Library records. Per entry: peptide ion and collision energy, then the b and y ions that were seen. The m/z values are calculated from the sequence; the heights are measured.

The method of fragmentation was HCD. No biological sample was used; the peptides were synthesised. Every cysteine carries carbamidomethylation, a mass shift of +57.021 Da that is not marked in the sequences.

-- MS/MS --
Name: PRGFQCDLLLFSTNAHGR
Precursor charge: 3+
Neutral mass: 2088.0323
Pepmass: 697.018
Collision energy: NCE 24
peak_mz            RelativeIntensity  label
175.119            90                 y1+
232.140            100                y2+
328.167            50                 y6++
369.199            110                y3+
371.683            60                 y7++
431.187            260                b7++
440.236            120                y4+
445.217            579                y8++
487.729            430                b8++
501.759            270                y9++
544.271            799                b9++
554.279            140                y5+
558.301            130                y10++
600.813            509                b10++
614.844            60                 y11++
655.327            280                y6+
717.864            80                 b12++
742.359            579                y7+
816.402            40                 y14++
825.409            50                 b14++
860.927            90                 b15++
861.367            130                b7+
889.427            999                y8+
929.457            60                 b16++
957.968            40                 b17++
974.451            250                b8+
1002.512           380                y9+
1087.535           290                b9+
1115.596           30                 y10+
1347.688           50                 b11+

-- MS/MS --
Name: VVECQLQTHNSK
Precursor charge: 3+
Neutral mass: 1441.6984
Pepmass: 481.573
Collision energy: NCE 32
peak_mz            RelativeIntensity  label
147.113            190                y1+
199.144            759                b2+
234.145            320                y2+
243.127            10                 y4++
293.651            40                 y5++
328.187            80                 b3+
348.188            629                y3+
357.680            20                 y6++
414.222            80                 y7++
478.251            80                 y8++
485.247            569                y4+
488.217            30                 b4+
558.267            699                y9++
586.294            999                y5+
616.276            50                 b5+
622.788            679                y10++
672.322            420                y11++
714.353            689                y6+
729.360            10                 b6+
827.437            669                y7+
955.496            300                y8+
1115.526           160                y9+

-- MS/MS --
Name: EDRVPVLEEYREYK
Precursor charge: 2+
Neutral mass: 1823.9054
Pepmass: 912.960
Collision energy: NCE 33
peak_mz            RelativeIntensity  label
147.113            40                 y1+
245.077            20                 b2+
310.176            70                 y2+
401.178            420                b3+
439.219            20                 y3+
500.246            160                b4+
595.320            40                 y4+
663.340            110                y10++
693.854            250                b11++
696.367            60                 b6+
712.875            20                 y11++
758.383            539                y5+
790.925            999                y12++
809.452            70                 b7+
839.907            470                b13++
848.439            619                y13++
887.426            150                y6+
938.494            160                b8+
1016.468           80                 y7+
1067.537           290                b9+
1129.552           90                 y8+
1228.621           40                 y9+
1230.600           30                 b10+
1325.674           490                y10+
1424.742           160                y11+

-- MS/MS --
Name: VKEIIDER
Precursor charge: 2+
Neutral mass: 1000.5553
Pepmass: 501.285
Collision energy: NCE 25
peak_mz            RelativeIntensity  label
175.119            50                 y1+
228.171            280                b2+
304.162            140                y2+
357.213            140                b3+
419.188            80                 y3+
451.751            420                y7++
470.297            50                 b4+
532.273            180                y4+
583.381            20                 b5+
645.357            280                y5+
698.408            60                 b6+
774.399            999                y6+
827.451            20                 b7+
902.494            30                 y7+

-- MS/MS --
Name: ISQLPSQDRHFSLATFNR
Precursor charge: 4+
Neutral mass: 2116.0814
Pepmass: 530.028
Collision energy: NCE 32
peak_mz            RelativeIntensity  label
175.119            30                 y1+
201.123            70                 b2+
289.162            20                 y2+
329.182            80                 b3+
436.230            60                 y3+
437.226            20                 b11+++
537.278            140                y4+
559.281            220                y14+++
596.976            70                 y15+++
608.315            150                y5+
624.833            70                 y10++
668.673            30                 y17+++
682.347            30                 y11++
698.852            20                 b12++
721.399            60                 y6+
746.376            40                 y12++
789.892            120                y13++
808.431            110                y7+
838.419            999                y14++
894.961            170                y15++
955.500            30                 y8+

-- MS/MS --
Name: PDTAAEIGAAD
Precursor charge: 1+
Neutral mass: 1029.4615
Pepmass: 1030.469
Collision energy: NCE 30
peak_mz            RelativeIntensity  label
213.087            140                b2+
314.135            280                b3+
385.172            290                b4+
456.209            380                b5+
585.251            999                b6+
698.336            250                b7+
826.394            190                b9+

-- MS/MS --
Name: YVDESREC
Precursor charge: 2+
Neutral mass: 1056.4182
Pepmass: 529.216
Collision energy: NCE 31
peak_mz            RelativeIntensity  label
179.048            20                 y1+
263.139            80                 b2+
378.166            20                 b3+
551.224            140                y4+
680.267            170                y5+
795.294            999                y6+
879.384            20                 b7+
894.362            190                y7+

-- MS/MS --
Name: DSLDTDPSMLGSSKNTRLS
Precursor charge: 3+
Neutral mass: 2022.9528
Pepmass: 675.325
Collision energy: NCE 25
peak_mz            RelativeIntensity  label
106.050            27                 y1+
203.066            200                b2+
316.150            53                 b3+
431.177            120                b4+
475.257            13                 y9++
531.799            27                 y10++
532.225            53                 b5+
597.319            40                 y11++
640.835            27                 y12++
647.252            40                 b6+
689.361            932                y13++
746.875            333                y14++
797.399            599                y15++
854.912            999                y16++
911.454            213                y17++
949.506            40                 y9+
959.962            40                 b18++

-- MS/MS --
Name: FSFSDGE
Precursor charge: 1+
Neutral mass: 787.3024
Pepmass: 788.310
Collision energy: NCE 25
peak_mz            RelativeIntensity  label
205.082            140                y2+
235.108            190                b2+
320.109            200                y3+
382.176            170                b3+
407.141            739                y4+
469.208            490                b4+
554.209            919                y5+
584.235            999                b5+
641.257            360                b6+

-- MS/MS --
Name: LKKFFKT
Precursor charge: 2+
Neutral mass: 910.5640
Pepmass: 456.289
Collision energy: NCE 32
peak_mz            RelativeIntensity  label
120.066            450                y1+
242.186            230                b2+
248.160            350                y2+
335.700            40                 y5++
370.281            60                 b3+
395.229            240                y3+
396.760            529                b6++
399.747            310                y6++
517.350            130                b4+
542.297            290                y4+
664.418            200                b5+
670.392            999                y5+
792.513            50                 b6+
798.487            360                y6+

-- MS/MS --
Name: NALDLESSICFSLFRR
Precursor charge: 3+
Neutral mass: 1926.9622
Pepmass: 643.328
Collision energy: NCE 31
peak_mz            RelativeIntensity  label
175.119            50                 y1+
186.087            190                b2+
299.171            140                b3+
414.198            40                 b4+
593.313            40                 y9++
636.830            260                y10++
701.351            340                y11++
757.893            599                y12++
815.406            999                y13++
871.948            849                y14++
907.467            90                 y15++

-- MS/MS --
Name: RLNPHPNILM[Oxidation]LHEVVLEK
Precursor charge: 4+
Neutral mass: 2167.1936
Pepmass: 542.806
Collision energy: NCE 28
peak_mz            RelativeIntensity  label
147.113            250                y1+
309.677            250                b5++
384.235            83                 b3+
481.288            166                b4+
484.935            83                 b12+++
517.625            999                y13+++
527.949            250                b13+++
560.972            333                b14+++
593.994            416                b15+++
601.827            83                 b10++
618.347            666                b5+
631.689            166                b16+++
670.386            83                 y11++
674.703            166                b17+++
716.419            166                y6+
727.408            83                 y12++
775.934            416                y13++
890.488            83                 b15++